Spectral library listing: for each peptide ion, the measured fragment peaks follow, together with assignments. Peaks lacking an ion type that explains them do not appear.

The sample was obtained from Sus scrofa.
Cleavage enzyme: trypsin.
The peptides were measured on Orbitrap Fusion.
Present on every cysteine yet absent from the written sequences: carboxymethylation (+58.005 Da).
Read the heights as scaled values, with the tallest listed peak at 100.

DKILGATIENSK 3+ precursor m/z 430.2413
129.1025=100 y(1)-H2O / 477.2336=70 y(4) / 147.1131=51 y(1)
590.3176=51 y(5) / 459.2227=49 y(4)-H2O / 130.0865=42 y(1)-NH3
234.1458=25 y(2) / 348.1901=22 y(3) / 226.1194=22 b(2)-H2O
244.1312=19 b(2) / 801.4157=18 y(8)-H2O / 527.3225=16 b(5)
598.3596=16 b(6) / 357.2159=15 b(3) / 339.2051=15 b(3)-H2O
691.3656=13 y(6) / 227.1027=11 b(2)-NH3 / 216.1360=11 a(2)
573.2960=8 y(5)-NH3
How sure: very high

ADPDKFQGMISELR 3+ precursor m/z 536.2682
504.2805=100 y(4) / 617.3643=64 y(5) / 805.4236=62 y(7)
288.2040=59 y(2) / 933.4878=49 y(8) / 1080.5554=46 y(9)
711.3726=46 y(12)²⁺ M+1 / 710.8710=36 y(12)²⁺ / 175.1193=34 y(1)
474.2465=29 y(12)³⁺ / 187.0718=28 b(2) / 159.0768=26 a(2)
662.3467=23 y(11)²⁺ / 488.2536=21 int. PDKF / 341.1835=18 int. PDK
417.2480=17 y(3) / 605.3316=16 y(10)²⁺ M+1 / 604.8316=15 y(10)²⁺
244.1307=14 y(4)-NH3²⁺ / 916.4623=12 y(8)-NH3 / 748.4014=11 y(6)
702.3605=10 y(12)-NH3²⁺ / 616.3138=9 int. PDKFQ / 673.3307=8 int. PDKFQG
271.1776=8 y(2)-NH3 / 701.8685=7 y(12)-H2O²⁺ / 158.0930=7 y(1)-NH3
How sure: very high

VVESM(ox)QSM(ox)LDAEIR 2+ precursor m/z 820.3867
950.4656=100 y(8) / 171.1495=71 a(2) / 1078.5239=67 y(9)
603.3132=63 y(5) / 199.1448=52 b(2) / 886.4678=52 y(8)-CH4SO
716.4003=51 y(6) / 488.2851=50 y(4) / 863.4314=44 y(7)
288.2041=42 y(2) / 1248.5933=34 y(11)-CH4SO / 1014.5270=33 y(9)-CH4SO
175.1195=30 y(1) / 1312.5852=29 y(11) / 417.2499=27 y(3)
1161.5576=26 y(10)-CH4SO / 1441.6335=25 y(12) / 1377.6389=25 y(12)-CH4SO
1225.5514=22 y(10) / 1061.5021=21 y(9)-NH3 / 363.1353=20 int. SM(ox)Q
799.4335=19 y(7)-CH4SO / 328.1892=14 b(3) / 613.2874=13 y(10)²⁺
415.2165=12 b(4) / 1060.5068=11 y(9)-H2O / 235.0752=10 int. SM(ox)
397.2112=10 b(4)-H2O / 276.1026=9 int. M(ox)Q / 624.8038=9 y(11)-CH4SO²⁺
932.4674=8 y(8)-H2O / 463.1874=8 int. VESM(ox) / 544.2529=8 b(5)-H2O
656.8040=8 y(11)²⁺ / 539.7614=7 y(9)²⁺ / 530.7623=7 y(9)-H2O²⁺
How sure: very high

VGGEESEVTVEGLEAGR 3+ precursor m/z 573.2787
731.3721=100 y(7) / 602.3289=93 y(6) / 175.1191=45 y(1)
870.3956=35 b(9)-H2O / 432.2226=35 y(4) / 830.4344=24 y(8)
688.2831=21 b(7) / 545.3069=18 y(5) / 931.4818=17 y(9)
670.2731=17 b(7)-H2O / 713.3641=13 y(7)-H2O / 232.1422=13 y(2)
769.3325=12 b(8)-H2O / 787.3576=12 b(8) / 472.2074=12 b(5)
158.0930=11 y(1)-NH3 / 888.4001=10 b(9)
How sure: very high